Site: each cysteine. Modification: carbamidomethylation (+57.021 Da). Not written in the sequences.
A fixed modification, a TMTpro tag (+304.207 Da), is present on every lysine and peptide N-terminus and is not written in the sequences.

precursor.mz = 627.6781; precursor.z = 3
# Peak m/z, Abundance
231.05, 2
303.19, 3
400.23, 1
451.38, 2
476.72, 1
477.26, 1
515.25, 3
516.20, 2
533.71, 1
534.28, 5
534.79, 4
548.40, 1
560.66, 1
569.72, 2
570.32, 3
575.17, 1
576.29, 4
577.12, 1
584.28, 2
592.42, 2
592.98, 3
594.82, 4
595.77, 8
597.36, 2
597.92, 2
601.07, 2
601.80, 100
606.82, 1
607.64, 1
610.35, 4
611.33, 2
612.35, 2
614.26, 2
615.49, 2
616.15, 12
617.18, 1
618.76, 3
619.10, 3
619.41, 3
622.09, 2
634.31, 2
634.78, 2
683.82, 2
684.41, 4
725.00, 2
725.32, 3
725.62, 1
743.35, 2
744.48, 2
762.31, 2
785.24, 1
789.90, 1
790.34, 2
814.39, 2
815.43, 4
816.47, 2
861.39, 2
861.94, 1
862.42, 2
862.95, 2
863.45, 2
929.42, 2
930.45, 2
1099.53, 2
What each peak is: 303.19: y3+ | 515.25: y5+ | 597.36: y6-NH3+ | 614.26: y6+ | 634.31: b10++ | 683.82: b11++ | 725.32: y7-H2O+ | 815.43: b6+ | 816.47: b6+ isotope | 929.42: y9+ | 930.45: y9+ isotope
ID: IVAVGAHDAEVPDGAR (confidence 90%)
Molecular formula: C75[13C]7H134N22[15N]2O26
Intensity explained: 11%
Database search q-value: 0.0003
Protein match: allantoinase (KY5_6613, A0A291QIU8)
Protein positions: 35-50
Taxon: Streptomyces formicae
Measured neutral mass: 1880.012 Da
Order not shown by the fragments: I1-A6, D8-E10, P12-D13, G14-R16

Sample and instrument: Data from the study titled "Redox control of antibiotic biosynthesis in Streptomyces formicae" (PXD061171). Sample organism: Streptomyces formicae. Experimental condition: material: whole-cell biomass; medium: SFM agar; time: 5 days growth. Protein digestion was performed with trypsin. Data were collected with CID fragmentation on Orbitrap Eclipse. Fragment masses are of low resolution, good to about 0.5 m/z.